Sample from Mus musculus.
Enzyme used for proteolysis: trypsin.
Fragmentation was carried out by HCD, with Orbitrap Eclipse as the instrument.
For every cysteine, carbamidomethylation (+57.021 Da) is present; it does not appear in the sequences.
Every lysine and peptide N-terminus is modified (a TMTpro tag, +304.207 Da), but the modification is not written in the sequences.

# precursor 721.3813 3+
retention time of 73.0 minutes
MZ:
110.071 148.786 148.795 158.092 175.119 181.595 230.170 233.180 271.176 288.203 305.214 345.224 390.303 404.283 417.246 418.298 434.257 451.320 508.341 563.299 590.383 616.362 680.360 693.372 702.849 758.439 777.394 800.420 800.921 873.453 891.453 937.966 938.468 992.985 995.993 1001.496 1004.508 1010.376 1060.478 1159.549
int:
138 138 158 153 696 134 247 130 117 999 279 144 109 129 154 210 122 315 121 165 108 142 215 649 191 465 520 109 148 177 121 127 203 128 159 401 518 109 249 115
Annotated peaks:
175.12	y(1)
288.20	y(2)
417.25	y(3)
758.44	y(6)
693.37	y(11)++
800.42	y(13)++
434.26	b(1)
563.30	b(2)
777.39	b(4)
702.85	b(9)++
937.97	b(13)++
158.09	y(1)-NH3
271.18	y(2)-NH3
305.21	cleaved tag
800.92	y(13)++ isotope
938.47	b(13)++ isotope
ID: EEVDVQREDLVEEIR - 99%
Modifications: only the fixed ones
Precursor mass error: +1.5 ppm
Cleavages seen: 7 of 14
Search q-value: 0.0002
Protein: Histidine--tRNA ligase, cytoplasmic (Hars1, Q8C2D1)